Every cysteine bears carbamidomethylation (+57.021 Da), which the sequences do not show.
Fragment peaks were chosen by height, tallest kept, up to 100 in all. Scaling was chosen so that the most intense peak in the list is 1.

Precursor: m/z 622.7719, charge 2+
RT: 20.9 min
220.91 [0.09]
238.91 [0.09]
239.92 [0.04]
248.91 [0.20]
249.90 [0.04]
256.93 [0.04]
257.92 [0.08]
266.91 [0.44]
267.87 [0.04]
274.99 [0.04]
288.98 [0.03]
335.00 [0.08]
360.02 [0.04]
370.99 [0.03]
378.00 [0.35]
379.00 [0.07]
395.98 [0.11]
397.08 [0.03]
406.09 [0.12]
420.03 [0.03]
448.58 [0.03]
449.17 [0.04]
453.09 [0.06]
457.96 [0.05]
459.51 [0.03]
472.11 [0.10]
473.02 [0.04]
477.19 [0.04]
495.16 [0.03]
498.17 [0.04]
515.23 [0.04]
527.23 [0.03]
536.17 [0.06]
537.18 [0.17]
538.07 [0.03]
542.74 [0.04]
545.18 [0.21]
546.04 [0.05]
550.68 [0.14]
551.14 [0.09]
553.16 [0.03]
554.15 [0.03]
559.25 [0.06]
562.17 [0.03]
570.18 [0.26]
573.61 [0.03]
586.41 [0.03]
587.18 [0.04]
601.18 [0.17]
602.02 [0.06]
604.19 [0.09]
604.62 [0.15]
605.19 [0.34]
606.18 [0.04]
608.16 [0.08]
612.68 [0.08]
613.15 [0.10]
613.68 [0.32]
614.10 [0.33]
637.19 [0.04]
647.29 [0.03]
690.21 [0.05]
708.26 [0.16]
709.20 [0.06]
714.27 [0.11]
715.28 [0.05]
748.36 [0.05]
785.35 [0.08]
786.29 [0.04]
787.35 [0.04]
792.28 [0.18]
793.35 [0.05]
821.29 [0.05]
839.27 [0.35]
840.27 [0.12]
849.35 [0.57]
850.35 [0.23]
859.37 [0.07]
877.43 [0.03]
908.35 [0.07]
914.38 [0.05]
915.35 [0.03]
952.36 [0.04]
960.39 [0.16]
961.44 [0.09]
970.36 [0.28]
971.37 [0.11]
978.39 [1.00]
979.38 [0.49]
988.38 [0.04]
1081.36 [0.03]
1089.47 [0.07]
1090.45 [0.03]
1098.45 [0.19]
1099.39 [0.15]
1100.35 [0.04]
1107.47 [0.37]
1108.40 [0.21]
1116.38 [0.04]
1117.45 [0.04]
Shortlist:
1. HEEGPSAMMQK (prob. 99%)
Chemical formula: C50H81N15O18S2
Backbone bonds with an ion: 9 of 10
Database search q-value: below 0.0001
Observed mass: 1243.529 Da
Residues whose order the peaks leave open: P5-S6
Peak assignments:
395.98  b3
397.08  b3 iso1
406.09  y3
453.09  b4
537.18  y4
538.07  y4 iso1
545.18  y10-H2O++
608.16  y5
614.10  prec-H2O++
637.19  b6
690.21  b7-H2O
708.26  b7
709.20  b7 iso1
792.28  y7
793.35  y7 iso1
821.29  b8-H2O
839.27  b8
840.27  b8 iso1
849.35  y8
850.35  y8 iso1
952.36  b9-H2O
960.39  y9-H2O
961.44  y9-H2O iso1
970.36  b9
971.37  b9 iso1
978.39  y9
979.38  y9 iso1
1081.36  b10-NH3
1089.47  y10-H2O
1098.45  b10
1099.39  b10 iso1
1107.47  y10
1108.40  y10 iso1

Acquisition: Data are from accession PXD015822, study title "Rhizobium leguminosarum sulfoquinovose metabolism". The sample derives from Rhizobium cf. leguminosarum. Recorded for this sample: material: whole cell lysate; treatment: sulfoquinovose. Digested with trypsin. Setup: LTQ Orbitrap Elite, CID. Low-resolution MS/MS; allow 0.5 m/z on fragment masses.